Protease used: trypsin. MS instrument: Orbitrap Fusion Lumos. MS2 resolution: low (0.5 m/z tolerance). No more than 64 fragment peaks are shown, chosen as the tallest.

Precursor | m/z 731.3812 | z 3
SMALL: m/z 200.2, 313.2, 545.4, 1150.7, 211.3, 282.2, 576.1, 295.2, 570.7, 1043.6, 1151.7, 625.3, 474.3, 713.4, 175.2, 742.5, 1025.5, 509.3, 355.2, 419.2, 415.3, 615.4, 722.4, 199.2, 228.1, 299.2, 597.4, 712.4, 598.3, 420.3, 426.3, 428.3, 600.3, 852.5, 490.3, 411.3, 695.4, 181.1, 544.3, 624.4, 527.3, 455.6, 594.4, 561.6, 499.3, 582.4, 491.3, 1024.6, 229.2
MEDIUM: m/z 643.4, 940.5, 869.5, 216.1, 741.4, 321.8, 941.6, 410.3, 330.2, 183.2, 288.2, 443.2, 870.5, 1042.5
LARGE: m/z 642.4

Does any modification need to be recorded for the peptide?
No.

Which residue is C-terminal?
It is arginine (R).

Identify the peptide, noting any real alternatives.
TNNLTADPTNPLAQVPAGEIR
Certainty: firm
Runners-up: none in contention

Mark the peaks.
175.2 y1 +R
288.2 y2 +I
474.3 y4 +GE
545.4 y5 +A
642.4 y6 +P
321.8 y6^2
741.4 y7 +V
869.5 y8 +Q
940.5 y9 +A
1150.7 y11 +PL
576.1 y11^2
216.1 b2 +TN
330.2 b3 +N
443.2 b4 +L
544.3 b5 +T
615.4 b6 +A
1042.5 b10
625.3 y6-17
852.5 y8-17
313.2 b3-17
597.4 b6-18
712.4 b7-18
713.4 b7-17
1025.5 b10-17
415.3 a4
643.4 y6 M+1
742.5 y7 M+1
870.5 y8 M+1
941.6 y9 M+1
1043.6 b10 M+1
1151.7 y11 M+1